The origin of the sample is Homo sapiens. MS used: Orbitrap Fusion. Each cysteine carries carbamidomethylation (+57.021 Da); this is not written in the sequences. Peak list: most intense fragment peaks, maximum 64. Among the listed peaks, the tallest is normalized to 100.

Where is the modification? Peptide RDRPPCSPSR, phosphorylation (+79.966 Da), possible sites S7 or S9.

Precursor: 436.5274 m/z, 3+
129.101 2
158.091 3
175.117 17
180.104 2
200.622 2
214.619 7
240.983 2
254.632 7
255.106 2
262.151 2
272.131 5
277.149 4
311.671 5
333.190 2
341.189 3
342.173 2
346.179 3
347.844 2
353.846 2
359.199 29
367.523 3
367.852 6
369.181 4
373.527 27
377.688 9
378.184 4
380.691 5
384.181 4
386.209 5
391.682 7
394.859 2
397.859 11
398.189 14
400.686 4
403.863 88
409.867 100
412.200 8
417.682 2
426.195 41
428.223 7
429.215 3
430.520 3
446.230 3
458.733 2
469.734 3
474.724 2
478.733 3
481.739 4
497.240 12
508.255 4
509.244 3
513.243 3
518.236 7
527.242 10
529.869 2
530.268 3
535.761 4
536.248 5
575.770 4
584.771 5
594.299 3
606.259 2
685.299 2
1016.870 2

Looking at y3++ at 180.104, y2+ at 262.151 and y3+ at 359.199, the match is with S7, not with S9. The modification is located at S7, i.e. RDRPPCS(+79.97)PSR.

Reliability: confident, 99%
Matched peaks: y1-NH3+ 158.091, y1+ 175.117, y3++ 180.104, b3++ 214.619, b4-NH3++ 254.632, b2-NH3+ 255.106, y2+ 262.151, b2+ 272.131, b5++ 311.671, y3-H2O+ 341.189, y3-NH3+ 342.173, y3+ 359.199, internal DRP 369.181, b6++ 391.682, precursor-H3PO4+++ 403.863, b7-H3PO4++ 426.195, precursor-H2O+++ 430.520, y8-H3PO4++ 469.734, b8-H3PO4++ 474.724, b4-NH3+ 508.255, b9-H3PO4++ 518.236, y9-H3PO4++ 527.242, y6-H3PO4+ 685.299